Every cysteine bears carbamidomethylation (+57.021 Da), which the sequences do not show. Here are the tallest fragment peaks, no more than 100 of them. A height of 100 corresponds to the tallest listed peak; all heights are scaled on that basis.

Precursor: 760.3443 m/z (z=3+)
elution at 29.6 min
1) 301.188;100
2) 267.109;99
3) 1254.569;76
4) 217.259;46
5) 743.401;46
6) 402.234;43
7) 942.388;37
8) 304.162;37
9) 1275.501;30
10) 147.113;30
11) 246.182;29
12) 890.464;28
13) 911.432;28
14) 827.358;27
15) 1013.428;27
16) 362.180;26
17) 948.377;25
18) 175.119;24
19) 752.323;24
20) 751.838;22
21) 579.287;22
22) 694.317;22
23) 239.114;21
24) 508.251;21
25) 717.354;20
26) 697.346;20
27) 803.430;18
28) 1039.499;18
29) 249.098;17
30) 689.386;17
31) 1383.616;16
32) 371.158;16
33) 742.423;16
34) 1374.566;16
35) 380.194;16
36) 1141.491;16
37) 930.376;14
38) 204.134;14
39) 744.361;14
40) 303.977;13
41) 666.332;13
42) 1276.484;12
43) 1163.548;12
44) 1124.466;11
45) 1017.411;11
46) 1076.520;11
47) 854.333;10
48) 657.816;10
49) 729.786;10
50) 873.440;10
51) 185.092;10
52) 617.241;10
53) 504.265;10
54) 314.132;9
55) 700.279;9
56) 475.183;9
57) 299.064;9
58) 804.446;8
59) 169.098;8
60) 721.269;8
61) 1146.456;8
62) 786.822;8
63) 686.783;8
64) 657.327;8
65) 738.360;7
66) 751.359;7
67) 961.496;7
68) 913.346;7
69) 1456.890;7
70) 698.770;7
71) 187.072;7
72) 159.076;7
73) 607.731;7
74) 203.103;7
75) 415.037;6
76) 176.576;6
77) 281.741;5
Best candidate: TTEGPTCNSPASDASNSTVTPGK (99%)
PTMs: only the fixed ones | Theoretical neutral mass: 2278.0019 Da | Precursor error: +4.0 ppm | Matched intensity: 27% | Cleavages seen: 12 of 22 | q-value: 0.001
Matched peaks:
ion	m/z
y1	147.113
b2-18	185.092
b2	203.103
y2	204.134
y3	301.188
b3-18	314.132
b4-18	371.158
y4	402.234
y14-18^2	657.327
y14-17^2	657.816
y14^2	666.332
y7	689.386
y8	803.430
y9-17	873.440
y9	890.464
b9-18	930.376
b9	948.377
y10	961.496
y11	1076.520
y12	1163.548
Likely co-fragmented peptide: HELQANCYEEVK [z=2] - y2 246.182, b2 267.109, b3 380.194, y4 504.265, b4 508.251, b5 579.287, y6 827.358

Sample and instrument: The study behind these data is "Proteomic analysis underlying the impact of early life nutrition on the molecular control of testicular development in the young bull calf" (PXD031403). The biological source of the sample is Bos taurus. The digesting enzyme was trypsin. Mass spectrometer Q Exactive, fragmentation HCD.